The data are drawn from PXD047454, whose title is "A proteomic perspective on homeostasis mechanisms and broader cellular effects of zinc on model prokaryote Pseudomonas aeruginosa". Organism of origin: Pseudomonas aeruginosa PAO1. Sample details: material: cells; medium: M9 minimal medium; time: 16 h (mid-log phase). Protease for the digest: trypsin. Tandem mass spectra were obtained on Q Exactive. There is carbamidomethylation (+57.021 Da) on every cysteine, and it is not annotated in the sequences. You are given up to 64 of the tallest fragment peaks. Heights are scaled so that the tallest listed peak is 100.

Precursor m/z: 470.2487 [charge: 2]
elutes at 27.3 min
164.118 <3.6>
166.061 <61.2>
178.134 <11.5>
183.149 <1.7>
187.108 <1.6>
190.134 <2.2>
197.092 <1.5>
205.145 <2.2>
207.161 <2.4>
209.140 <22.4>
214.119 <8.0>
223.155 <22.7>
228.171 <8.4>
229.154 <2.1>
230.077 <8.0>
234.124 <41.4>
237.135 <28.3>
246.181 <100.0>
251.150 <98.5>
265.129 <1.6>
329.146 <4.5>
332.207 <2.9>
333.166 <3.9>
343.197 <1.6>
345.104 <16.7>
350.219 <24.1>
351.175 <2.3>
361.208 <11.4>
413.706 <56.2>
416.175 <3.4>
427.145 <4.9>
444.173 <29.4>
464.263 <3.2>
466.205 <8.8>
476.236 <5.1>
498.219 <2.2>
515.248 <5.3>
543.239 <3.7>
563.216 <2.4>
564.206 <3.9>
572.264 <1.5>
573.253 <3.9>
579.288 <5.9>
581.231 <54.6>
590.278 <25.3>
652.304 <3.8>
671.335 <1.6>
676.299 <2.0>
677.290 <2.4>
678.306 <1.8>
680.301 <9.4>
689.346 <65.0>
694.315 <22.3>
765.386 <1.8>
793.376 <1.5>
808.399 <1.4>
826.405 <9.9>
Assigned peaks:
246.181  y2+
361.208  y3+
476.236  y4+
590.278  y5+
689.346  y6+
826.405  y7+
413.706  y7++
251.150  b2+
350.219  b3+
464.263  b4+
579.288  b5+
694.315  b6+
228.171  y2-H2O+
229.154  y2-NH3+
343.197  y3-H2O+
572.264  y5-H2O+
573.253  y5-NH3+
671.335  y6-H2O+
808.399  y7-H2O+
332.207  b3-H2O+
676.299  b6-H2O+
677.290  b6-NH3+
223.155  a2+
209.140  int. HV-CO
214.119  int. VN
230.077  int. ND
237.135  int. HV
329.146  int. VND
345.104  int. NDD
351.175  int. HVN
444.173  int. VNDD
466.205  int. HVND
Proposed sequence: IHVNDDVK - 0.99
Modified residues: none
Molecular formula: C40H66N12O14
Theoretical neutral mass: 938.4821 Da
Explained intensity: 72%
Bonds covered: 6 of 7
Residues the ladder does not order: V7-K8